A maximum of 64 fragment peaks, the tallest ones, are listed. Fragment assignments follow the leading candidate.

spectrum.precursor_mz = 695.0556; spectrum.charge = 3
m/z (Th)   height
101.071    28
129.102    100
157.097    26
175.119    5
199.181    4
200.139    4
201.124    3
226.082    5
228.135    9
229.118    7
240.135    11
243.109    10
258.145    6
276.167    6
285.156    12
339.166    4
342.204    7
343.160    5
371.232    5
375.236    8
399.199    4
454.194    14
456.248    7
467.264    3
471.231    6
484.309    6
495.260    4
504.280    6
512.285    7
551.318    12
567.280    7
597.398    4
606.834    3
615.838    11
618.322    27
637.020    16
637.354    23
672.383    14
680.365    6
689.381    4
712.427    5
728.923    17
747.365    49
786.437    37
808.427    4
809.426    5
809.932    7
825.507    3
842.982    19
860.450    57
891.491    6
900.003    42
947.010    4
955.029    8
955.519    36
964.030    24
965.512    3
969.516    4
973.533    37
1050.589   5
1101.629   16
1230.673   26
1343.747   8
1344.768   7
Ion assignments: 175.119 y1 +R; 276.167 y2 +T; 375.236 y3 +V; 504.280 y4 +E; 618.322 y5 +N; 747.365 y6 +E; 860.450 y7 +I; 973.533 y8 +I; 1101.629 y9 +K; 551.318 y9++; 1230.673 y10 +E; 615.838 y10++; 1343.747 y11 +I; 672.383 y11++; 728.923 y12++ +L; 786.437 y13++ +D; 842.982 y14++ +L; 900.003 y15++ +N; 964.030 y16++ +Q; 157.097 b2 +GV; 285.156 b3 +Q; 399.199 b4 +N; 512.285 b5 +L; 955.029 b17++; 955.519 y8-H2O; 606.834 y10-H2O++; 891.491 y15-NH3++; 495.260 b5-NH3; 129.102 a2; 689.381 parent-NH3+++; 200.139 int VQ-CO; 201.124 int VT; 228.135 int VQ; 229.118 int LD; 240.135 int EK-H2O; 243.109 int QN; 258.145 int EK; 342.204 int LDL; 343.160 int NLD; 371.232 int IEK; 456.248 int NLDL; 101.071 immonium Q
Ranked matches: {"GVQNLDLIEKIIENEVTR": "99%"}
Modified residues: none
Precursor error: +6.2 ppm
Intensity explained: 84%
Bond coverage: 16 of 17
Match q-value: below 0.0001
Protein: Glutamyl-tRNA(Gln) amidotransferase subunit E (gatE, Q6LXT2)
Position in protein: 241-258
Taxon: Methanococcus maripaludis
Precursor neutral mass: 2082.145 Da
Residues the ladder does not order: G1-V2

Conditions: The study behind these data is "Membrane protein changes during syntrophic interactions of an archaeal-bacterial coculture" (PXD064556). Species in the dataset: Nitratidesulfovibrio vulgaris str. Hildenborough and Methanococcus maripaludis S2. Sample conditions: treatment: monoculture; material: whole cells; medium: CCMA medium, anaerobic, 37 °C; time: stationary phase. The proteins underwent trypsin digestion. Fragment spectra were generated by HCD and measured on Orbitrap Exploris 480.